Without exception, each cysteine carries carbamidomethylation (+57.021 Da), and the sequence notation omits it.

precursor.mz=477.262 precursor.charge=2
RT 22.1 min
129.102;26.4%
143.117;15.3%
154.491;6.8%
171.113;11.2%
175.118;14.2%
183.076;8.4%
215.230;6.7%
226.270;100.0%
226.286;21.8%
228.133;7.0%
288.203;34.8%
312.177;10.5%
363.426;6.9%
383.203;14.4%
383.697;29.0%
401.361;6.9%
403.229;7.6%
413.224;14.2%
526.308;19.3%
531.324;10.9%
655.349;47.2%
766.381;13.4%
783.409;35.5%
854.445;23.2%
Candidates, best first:
1. VAQELTHR (secure, 99%)
Matched intensity: 50%; Backbone bonds with an ion: 7 of 7; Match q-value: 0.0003; Taxon: Chlamydomonas reinhardtii
Labelled peaks:
- 143.117: a2
- 171.113: b2
- 175.118: y1
- 312.177: y2
- 383.203: y6-H2O++
- 383.697: y6-NH3++
- 413.224: y3
- 526.308: y4
- 655.349: y5
- 766.381: y6-NH3
- 783.409: y6
- 854.445: y7

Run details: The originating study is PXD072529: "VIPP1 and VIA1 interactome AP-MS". Organisms in this study: Synechocystis sp. PCC 6803 and Chlamydomonas reinhardtii. Sample conditions: extract: co-immunoprecipitation eluate, in-gel trypsin digest. The proteins were cleaved with trypsin. Dissociation method: HCD.